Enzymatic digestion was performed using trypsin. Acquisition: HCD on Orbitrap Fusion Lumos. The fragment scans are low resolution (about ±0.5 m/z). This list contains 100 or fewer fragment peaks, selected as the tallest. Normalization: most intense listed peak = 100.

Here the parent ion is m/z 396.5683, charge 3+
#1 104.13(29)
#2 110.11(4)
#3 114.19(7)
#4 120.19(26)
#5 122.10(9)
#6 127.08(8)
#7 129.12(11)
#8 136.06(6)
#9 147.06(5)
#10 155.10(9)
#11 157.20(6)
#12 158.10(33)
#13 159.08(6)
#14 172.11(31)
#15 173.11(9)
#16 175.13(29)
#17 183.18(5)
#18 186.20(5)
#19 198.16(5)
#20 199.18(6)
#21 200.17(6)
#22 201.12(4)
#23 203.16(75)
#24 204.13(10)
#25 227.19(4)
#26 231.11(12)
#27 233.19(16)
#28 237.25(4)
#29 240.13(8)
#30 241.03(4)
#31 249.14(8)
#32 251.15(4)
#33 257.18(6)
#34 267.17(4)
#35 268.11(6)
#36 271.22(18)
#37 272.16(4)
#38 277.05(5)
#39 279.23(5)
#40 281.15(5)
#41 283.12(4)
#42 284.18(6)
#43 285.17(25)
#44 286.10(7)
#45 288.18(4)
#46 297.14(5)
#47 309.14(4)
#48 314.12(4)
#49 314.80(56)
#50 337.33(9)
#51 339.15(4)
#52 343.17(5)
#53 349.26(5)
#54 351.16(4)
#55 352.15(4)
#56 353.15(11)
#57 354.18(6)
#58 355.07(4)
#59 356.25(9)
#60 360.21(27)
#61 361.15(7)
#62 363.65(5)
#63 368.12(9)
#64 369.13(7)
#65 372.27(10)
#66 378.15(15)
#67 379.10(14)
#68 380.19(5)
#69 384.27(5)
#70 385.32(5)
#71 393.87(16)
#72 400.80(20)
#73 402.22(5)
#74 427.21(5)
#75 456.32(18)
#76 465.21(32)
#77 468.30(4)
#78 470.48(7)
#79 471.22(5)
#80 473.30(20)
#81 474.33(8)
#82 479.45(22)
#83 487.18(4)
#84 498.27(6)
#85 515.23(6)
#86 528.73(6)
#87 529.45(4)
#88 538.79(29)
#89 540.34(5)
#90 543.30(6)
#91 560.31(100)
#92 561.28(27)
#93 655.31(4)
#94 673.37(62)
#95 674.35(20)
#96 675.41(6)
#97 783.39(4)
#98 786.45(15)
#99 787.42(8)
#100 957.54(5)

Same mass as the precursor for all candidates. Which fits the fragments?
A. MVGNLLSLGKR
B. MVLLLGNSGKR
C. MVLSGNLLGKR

Candidate A.

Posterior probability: 99%
Peak assignments: y5 at 560.31, a2 at 203.16, y6 at 673.37, b6(2+) at 314.80, y1-NH3 at 158.10, y1 at 175.13, y5+i at 561.28, y3 at 360.21, y2-H2O at 285.17, y9(2+) at 479.45, y6+i at 674.35, y4 at 473.30, y4-NH3 at 456.32, y7(2+) at 393.87, y7 at 786.45, b2 at 231.11, y10(3+) at 353.15, y6(2+) at 337.33, b5-H2O(2+) at 249.14, y7+i at 787.42, y4+i at 474.33, y3+i at 361.15, b5 at 515.23, b4 at 402.22, y9 at 957.54, y3-NH3 at 343.17, b3 at 288.18